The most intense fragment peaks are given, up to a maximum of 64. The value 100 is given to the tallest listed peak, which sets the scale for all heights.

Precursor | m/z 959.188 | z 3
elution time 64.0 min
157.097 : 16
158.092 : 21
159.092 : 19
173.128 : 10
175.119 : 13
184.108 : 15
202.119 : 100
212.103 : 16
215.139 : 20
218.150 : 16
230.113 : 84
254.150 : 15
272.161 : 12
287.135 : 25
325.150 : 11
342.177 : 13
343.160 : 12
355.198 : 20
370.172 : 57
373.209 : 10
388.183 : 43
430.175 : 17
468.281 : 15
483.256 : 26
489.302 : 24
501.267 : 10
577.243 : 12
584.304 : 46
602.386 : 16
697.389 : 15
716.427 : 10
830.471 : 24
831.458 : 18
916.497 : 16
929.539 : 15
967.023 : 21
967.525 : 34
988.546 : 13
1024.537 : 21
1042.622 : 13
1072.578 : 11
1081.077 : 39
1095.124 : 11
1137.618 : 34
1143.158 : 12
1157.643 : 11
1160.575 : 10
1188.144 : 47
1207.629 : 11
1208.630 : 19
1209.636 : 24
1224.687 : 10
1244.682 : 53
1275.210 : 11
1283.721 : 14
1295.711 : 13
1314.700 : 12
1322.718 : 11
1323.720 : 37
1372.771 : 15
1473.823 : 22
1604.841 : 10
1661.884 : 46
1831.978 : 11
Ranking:
* (cam)-TAGTLTIIDTGIGMTKSDLVNNLGTIAK (prob. 0.70)
Neutral mass: 2874.542 Da
Explained peaks:
202.12: a2
212.10: b2-H2O
215.14: int. TL
218.15: y2
230.11: b2
254.15: int. GTL-H2O
272.16: int. GTL
287.14: b3
342.18: int. NNL
370.17: b4-H2O
373.21: int. GTLT
388.18: b4
483.26: b5-H2O
489.30: y5
501.27: b5
584.30: b6-H2O
602.39: y6
697.39: b7-H2O
716.43: y7
830.47: y8
916.50: y18^2
929.54: y9
967.02: y19^2
967.53: y19^2+i
1024.54: y20^2
1042.62: y10
1081.08: y21^2
1137.62: y22^2
1157.64: y11
1188.14: y23^2
1244.68: y12
1323.72: y26^2
1372.77: y13
1473.82: y14
1661.88: y16
1831.98: y18

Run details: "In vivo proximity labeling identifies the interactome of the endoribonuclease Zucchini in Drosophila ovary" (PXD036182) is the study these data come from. This one is from Drosophila melanogaster. The sample: material: ovary; genotype: transgenic Zucchini-TurboID; treatment: bait: Zucchini-TurboID; extract: streptavidin-enriched biotinylated peptides. The protease used was trypsin. Instrument: Orbitrap Eclipse (fragmentation by HCD).